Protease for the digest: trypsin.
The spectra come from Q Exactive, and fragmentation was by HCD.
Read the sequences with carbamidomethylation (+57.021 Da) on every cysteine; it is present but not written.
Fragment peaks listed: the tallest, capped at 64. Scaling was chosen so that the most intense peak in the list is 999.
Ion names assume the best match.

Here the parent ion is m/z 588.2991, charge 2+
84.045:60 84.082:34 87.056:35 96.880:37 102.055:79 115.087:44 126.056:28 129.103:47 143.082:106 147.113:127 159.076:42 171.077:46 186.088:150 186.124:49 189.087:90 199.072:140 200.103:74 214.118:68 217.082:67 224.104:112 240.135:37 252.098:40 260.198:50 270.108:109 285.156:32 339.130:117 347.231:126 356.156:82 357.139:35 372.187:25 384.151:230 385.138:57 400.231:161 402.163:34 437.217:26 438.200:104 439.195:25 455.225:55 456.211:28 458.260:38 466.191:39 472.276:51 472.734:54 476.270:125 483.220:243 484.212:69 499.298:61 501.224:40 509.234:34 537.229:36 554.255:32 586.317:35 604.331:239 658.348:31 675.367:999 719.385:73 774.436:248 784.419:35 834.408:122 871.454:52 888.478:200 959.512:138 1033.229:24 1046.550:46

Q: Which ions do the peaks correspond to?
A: 147.113 [y1+ +K], 260.198 [y2+ +L], 347.231 [y3+ +S], 476.270 [y4+ +E], 604.331 [y5+ +Q], 675.367 [y6+ +A], 774.436 [y7+ +V], 888.478 [y8+ +N], 959.512 [y9+ +A], 1046.550 [y10+ +S], 217.082 [b2+ +ES], 402.163 [b4+ +AN], 129.103 [y1-H2O+], 458.260 [y4-H2O+], 586.317 [y5-H2O+], 658.348 [y6-NH3+], 871.454 [y8-NH3+], 199.072 [b2-H2O+], 270.108 [b3-H2O+], 384.151 [b4-H2O+], 385.138 [b4-NH3+], 483.220 [b5-H2O+], 554.255 [b6-H2O+], 102.055 [a1+], 189.087 [a2+], 159.076 [int(SA)], 186.088 [int(AN)], 186.124 [int(NV-CO)], 200.103 [int(AQ)], 214.118 [int(NV)], 285.156 [int(ANV)], 372.187 [int(SANV)], 84.045 [Imm-E-H2O], 84.082 [Imm-K-NH3], 87.056 [Imm-N]

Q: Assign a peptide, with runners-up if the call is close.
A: ESANVAQESLK
Assignment confidence: confident